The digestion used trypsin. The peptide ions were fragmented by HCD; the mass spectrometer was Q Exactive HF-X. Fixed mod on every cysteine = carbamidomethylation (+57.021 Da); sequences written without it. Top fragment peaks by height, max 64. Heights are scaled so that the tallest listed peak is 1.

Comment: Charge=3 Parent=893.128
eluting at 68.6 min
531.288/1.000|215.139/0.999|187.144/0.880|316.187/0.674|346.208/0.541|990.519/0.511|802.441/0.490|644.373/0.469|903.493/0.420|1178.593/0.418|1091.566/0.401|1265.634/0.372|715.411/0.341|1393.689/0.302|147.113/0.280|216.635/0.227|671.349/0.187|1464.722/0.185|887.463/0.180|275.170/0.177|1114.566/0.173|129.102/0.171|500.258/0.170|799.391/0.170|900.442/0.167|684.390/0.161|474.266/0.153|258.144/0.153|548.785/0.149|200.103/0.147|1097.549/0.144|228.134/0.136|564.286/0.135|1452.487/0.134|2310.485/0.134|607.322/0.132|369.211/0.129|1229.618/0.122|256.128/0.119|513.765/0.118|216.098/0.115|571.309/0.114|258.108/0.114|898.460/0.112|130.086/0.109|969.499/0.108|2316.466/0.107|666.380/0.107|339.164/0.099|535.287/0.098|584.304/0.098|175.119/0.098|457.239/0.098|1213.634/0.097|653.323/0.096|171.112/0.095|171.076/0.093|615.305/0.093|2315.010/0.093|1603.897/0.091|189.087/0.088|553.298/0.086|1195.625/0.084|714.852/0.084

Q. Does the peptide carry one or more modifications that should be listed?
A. No, none.

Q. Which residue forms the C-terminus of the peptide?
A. Lysine (K).

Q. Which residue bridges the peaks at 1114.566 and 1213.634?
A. The observed gap, 99.068, agrees with the residue mass of valine (V), 99.068.

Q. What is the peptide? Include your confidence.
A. TITPSALNSTQVAGASSTSTSALGQAQK, 0.99

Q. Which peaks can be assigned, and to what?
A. y1-18 at 129.102, y1-17 at 130.086, y1 at 147.113, ST-18 internal at 171.076, VA internal at 171.112, a2 at 187.144, ST internal at 189.087, QA internal at 200.103, b2 at 215.139, GAS internal at 216.098, LN internal at 228.134, PSA internal at 256.128, y2-17 at 258.144, y2 at 275.170, b3 at 316.187, y3 at 346.208, PSAL internal at 369.211, y4-17 at 457.239, y4 at 474.266, y5 at 531.288, b6-18 at 553.298, b6 at 571.309, y6 at 644.373, b7-18 at 666.380, b7 at 684.390, y7 at 715.411, y8 at 802.441, y9 at 903.493, b10-17 at 969.499, y10 at 990.519, y11 at 1091.566, b11-17 at 1097.549, b11 at 1114.566, y12 at 1178.593, b12-18 at 1195.625, b12 at 1213.634, y13 at 1265.634, y15 at 1393.689, y16 at 1464.722